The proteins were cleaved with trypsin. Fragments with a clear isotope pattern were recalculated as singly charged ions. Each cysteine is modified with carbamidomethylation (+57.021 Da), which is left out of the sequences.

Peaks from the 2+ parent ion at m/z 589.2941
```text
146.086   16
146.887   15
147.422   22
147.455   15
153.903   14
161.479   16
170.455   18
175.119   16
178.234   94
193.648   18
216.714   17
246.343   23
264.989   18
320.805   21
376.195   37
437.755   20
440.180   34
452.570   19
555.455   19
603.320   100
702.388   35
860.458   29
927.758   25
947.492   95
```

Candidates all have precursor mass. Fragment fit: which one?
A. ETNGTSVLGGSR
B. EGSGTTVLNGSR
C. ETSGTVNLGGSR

(C)

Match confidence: very high
Peak annotations: 175.119: y1, 376.195: y4, 603.320: y6, 702.388: y7, 860.458: y9, 947.492: y10